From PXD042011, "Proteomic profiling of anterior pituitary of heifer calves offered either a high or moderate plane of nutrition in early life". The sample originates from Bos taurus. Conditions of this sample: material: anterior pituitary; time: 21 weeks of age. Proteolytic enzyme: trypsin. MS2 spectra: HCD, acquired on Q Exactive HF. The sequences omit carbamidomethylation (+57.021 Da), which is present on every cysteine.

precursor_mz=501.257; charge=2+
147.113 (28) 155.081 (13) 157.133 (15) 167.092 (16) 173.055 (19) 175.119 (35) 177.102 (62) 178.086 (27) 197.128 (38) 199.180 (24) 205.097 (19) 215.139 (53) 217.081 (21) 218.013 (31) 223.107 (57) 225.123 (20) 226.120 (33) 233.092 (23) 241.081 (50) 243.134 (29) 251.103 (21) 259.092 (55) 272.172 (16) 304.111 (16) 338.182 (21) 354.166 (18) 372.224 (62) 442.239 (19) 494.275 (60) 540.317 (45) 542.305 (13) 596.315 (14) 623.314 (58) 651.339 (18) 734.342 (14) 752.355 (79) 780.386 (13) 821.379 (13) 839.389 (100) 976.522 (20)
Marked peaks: 147.113: y1 +K, 372.224: y3 +PQ, 540.317: y5 +PA, 205.097: b2 +GF, 651.339: y6-H2O, 780.386: y7-NH3, 177.102: a2
Ranking:
  GFQEPAPQK, 0.99
Mods: none; Molecular formula: C45H68N12O14; Calculated monoisotopic mass: 1000.4978 Da; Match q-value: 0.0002; From protein: Microtubule associated protein 1A (MAP1A, A0A3Q1M9Z4); Residues: 2080-2088; Taxon: Bos taurus; Residues whose order the peaks leave open: G1-F2, Q3-E4, P5-A6, P7-Q8